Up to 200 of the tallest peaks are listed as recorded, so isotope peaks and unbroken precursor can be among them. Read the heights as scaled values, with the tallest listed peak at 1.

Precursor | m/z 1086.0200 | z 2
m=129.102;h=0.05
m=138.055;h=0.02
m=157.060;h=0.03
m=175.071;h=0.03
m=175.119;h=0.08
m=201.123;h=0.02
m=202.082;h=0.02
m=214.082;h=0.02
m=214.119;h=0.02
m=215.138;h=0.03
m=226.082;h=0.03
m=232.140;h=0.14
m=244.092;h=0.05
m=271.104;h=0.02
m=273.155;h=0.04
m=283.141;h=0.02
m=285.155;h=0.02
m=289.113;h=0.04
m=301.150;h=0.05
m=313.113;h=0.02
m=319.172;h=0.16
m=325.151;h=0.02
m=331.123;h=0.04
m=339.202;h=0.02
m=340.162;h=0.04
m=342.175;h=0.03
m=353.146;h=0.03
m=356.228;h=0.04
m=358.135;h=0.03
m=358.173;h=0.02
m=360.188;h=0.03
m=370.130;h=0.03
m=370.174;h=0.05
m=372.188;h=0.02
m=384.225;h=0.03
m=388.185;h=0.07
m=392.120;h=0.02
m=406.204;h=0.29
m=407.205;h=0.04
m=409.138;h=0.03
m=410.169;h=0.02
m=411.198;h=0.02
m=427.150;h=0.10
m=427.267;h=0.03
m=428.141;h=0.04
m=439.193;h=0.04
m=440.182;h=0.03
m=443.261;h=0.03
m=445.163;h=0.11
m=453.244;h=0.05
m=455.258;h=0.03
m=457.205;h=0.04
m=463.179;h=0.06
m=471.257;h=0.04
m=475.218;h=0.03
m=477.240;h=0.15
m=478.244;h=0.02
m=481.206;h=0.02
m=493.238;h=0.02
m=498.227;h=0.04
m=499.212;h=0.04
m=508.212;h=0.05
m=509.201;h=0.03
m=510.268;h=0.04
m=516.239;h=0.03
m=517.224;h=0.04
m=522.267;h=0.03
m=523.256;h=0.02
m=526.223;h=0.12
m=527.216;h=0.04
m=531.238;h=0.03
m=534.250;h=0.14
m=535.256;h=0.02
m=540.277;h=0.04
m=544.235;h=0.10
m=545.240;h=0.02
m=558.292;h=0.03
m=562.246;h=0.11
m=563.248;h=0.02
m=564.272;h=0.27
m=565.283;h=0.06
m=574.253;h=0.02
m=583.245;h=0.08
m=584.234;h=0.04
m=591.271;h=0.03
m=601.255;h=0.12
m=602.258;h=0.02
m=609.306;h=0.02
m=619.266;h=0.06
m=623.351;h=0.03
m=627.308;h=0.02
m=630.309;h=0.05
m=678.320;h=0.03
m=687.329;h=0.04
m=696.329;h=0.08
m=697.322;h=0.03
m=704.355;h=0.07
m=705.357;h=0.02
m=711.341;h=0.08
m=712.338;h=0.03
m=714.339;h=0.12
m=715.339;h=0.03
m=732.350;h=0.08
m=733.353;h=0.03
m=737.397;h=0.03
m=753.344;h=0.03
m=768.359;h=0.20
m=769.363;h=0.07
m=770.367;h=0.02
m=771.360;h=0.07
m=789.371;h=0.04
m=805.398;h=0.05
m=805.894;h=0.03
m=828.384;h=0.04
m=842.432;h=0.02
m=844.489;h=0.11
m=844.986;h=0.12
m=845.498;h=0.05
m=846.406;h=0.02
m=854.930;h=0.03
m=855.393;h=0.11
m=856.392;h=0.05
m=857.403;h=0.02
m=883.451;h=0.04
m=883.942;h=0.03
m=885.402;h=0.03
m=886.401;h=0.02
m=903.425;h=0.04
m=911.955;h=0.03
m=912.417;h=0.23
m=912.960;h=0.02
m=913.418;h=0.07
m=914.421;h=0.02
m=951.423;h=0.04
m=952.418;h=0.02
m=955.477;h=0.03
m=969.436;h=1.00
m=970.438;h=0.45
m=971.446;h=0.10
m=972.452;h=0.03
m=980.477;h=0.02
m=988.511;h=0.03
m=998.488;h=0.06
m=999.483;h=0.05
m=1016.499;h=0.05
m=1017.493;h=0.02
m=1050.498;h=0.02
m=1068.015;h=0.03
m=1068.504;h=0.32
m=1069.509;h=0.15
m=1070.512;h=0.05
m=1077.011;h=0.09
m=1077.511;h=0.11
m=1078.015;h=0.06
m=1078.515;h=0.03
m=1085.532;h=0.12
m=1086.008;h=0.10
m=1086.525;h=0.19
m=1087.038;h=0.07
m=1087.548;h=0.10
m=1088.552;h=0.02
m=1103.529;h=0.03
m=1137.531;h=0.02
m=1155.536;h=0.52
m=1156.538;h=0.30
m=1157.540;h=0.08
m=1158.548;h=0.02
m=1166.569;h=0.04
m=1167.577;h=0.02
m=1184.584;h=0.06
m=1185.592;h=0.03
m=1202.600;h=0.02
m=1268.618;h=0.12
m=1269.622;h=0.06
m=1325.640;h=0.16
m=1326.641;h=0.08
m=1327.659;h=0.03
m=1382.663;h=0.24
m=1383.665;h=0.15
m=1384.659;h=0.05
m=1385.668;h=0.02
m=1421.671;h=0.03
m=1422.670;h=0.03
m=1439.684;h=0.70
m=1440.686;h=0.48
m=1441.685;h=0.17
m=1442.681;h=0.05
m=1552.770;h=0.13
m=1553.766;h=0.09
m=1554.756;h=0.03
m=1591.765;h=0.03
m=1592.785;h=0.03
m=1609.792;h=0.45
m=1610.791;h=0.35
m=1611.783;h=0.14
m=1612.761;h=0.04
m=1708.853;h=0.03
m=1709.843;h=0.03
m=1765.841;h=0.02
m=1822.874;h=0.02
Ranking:
  SSSSGGVGLGGGLSVGGSGFSASSGR | 99%
Modifications: none
Elemental formula: C87H143N29O36
Error: +0.2 ppm
Share of listed intensity explained: 75%
Backbone bonds with an ion: 24 of 25
Protein match: Keratin, type II cytoskeletal 5 (KRT5, P13647)
Protein positions: 534-559
Order taken from the database: none
Annotated peaks: 157.060 -> b2-H2O+ | 175.071 -> b2+ | 175.119 -> y1+ | 201.123 -> internal-LS | 202.082 -> internal-SGG | 214.119 -> internal-GGV | 232.140 -> y2+ | 244.092 -> b3-H2O+ | 285.155 -> internal-GLGG | 289.113 -> internal-SSGG | 301.150 -> internal-SGGV | 319.172 -> y3+ | 331.123 -> b4-H2O+ | 406.204 -> y4+ | 407.205 -> y4+ M+1 | 445.163 -> b6-H2O+ | 463.179 -> b6+ | 477.240 -> y5+ | 478.244 -> y5+ M+1 | 534.250 -> a7+ | 535.256 -> a7+ M+1 | 544.235 -> b7-H2O+ | 545.240 -> b7-H2O+ M+1 | 562.246 -> b7+ | 563.248 -> b7+ M+1 | 564.272 -> y6+ | 591.271 -> a8+ | 601.255 -> b8-H2O+ | 602.258 -> b8-H2O+ M+1 | 619.266 -> b8+ | 704.355 -> a9+ | 705.357 -> a9+ M+1 | 711.341 -> y7+ | 712.338 -> y7+ M+1 | 714.339 -> b9-H2O+ | 715.339 -> b9-H2O+ M+1 | 732.350 -> b9+ | 733.353 -> b9+ M+1 | 768.359 -> y8+ | 769.363 -> y8+ M+1 | 770.367 -> y8+ M+2 | 771.360 -> b10-H2O+ | 789.371 -> b10+ | 805.398 -> y19++ | 805.894 -> y19++ M+1 | 828.384 -> b11-H2O+ | 854.930 -> y20++ | 855.393 -> y9+ | 856.392 -> y9+ M+1 | 857.403 -> y9+ M+2 | 883.451 -> y21++ | 885.402 -> b12-H2O+ | 886.401 -> b12-H2O+ M+1 | 911.955 -> y22++ | 912.417 -> y10+ | 913.418 -> y10+ M+1 | 914.421 -> y10+ M+2 | 951.423 -> y11-H2O+ | 952.418 -> y11-H2O+ M+1 | 955.477 -> y23++ | 969.436 -> y11+ | 970.438 -> y11+ M+1 | 971.446 -> y11+ M+2 | 972.452 -> y11+ M+3 | 998.488 -> b13-H2O+ | 1016.499 -> b13+ | 1050.498 -> y12-H2O+ | 1068.504 -> y12+ | 1069.509 -> y12+ M+1 | 1070.512 -> y12+ M+2 | 1077.011 -> precursor-H2O++ | 1077.511 -> precursor-H2O++ M+1 | 1078.015 -> precursor-H2O++ M+2 | 1078.515 -> precursor-H2O++ M+3 | 1103.529 -> b14+ | 1137.531 -> y13-H2O+ | 1155.536 -> y13+ | 1156.538 -> y13+ M+1 | 1157.540 -> y13+ M+2 | 1158.548 -> y13+ M+3 | 1184.584 -> b15-H2O+ | 1185.592 -> b15-H2O+ M+1 | 1202.600 -> b15+ | 1268.618 -> y14+ | 1269.622 -> y14+ M+1 | 1325.640 -> y15+ | 1326.641 -> y15+ M+1 | 1382.663 -> y16+ | 1383.665 -> y16+ M+1 | 1384.659 -> y16+ M+2 | 1385.668 -> y16+ M+3 | 1421.671 -> y17-H2O+ | 1422.670 -> y17-H2O+ M+1 | 1439.684 -> y17+ | 1440.686 -> y17+ M+1 | 1441.685 -> y17+ M+2 | 1442.681 -> y17+ M+3 | 1552.770 -> y18+ | 1553.766 -> y18+ M+1 | 1591.765 -> y19-H2O+ | 1609.792 -> y19+ | 1610.791 -> y19+ M+1 | 1611.783 -> y19+ M+2 | 1708.853 -> y20+ | 1709.843 -> y20+ M+1 | 1765.841 -> b22+

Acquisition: The sample comes from Homo sapiens. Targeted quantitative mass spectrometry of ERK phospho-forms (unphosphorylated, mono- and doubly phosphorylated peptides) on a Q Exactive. Peptide fragmentation: HCD.